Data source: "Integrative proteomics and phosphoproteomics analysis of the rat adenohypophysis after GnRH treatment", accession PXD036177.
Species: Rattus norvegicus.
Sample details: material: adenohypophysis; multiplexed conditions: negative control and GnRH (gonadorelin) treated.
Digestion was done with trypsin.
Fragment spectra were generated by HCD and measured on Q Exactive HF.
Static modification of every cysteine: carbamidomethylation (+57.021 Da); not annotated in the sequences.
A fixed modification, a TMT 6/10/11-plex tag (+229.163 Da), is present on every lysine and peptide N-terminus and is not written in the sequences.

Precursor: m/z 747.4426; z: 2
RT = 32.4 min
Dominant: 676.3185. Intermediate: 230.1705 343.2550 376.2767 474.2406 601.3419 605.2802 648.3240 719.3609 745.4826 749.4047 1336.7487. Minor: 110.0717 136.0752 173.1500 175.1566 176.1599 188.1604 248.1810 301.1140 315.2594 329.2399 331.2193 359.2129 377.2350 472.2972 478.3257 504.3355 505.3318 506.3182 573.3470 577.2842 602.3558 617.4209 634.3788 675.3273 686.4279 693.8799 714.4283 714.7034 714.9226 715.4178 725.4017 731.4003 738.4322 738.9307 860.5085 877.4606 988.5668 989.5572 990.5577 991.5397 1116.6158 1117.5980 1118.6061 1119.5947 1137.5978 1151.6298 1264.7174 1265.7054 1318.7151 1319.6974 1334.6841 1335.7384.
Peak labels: y1 +K (376.2767), y2 +Q (504.3355), y3 +L (617.4209), y4 +Q (745.4826), y5 +D (860.5085), y6 +Q (988.5668), y7 +Y (1151.6298), b1 +L (343.2550), b2 +Y (506.3182), b3 +Q (634.3788), b4 +D (749.4047), b5 +Q (877.4606), b6 +L (990.5577), b7 +Q (1118.6061), b4-H2O (731.4003), a1 (315.2594), a2 (478.3257), prec-H2O(2+) (738.4322), prec-NH3(2+) (738.9307), imm Y (136.0752), tag ion (230.1705)
Possible sequences:
  LYQDQLQK | 99%
PTMs: only the fixed ones
Elemental formula: C62[13C]8H114N14[15N]2O19
Error: +3.4 ppm
Matched intensity: 37%
Bond coverage: 7 of 7
Organism: Rattus norvegicus
Measured neutral mass: 1492.871 Da
Stretches of unproven order: none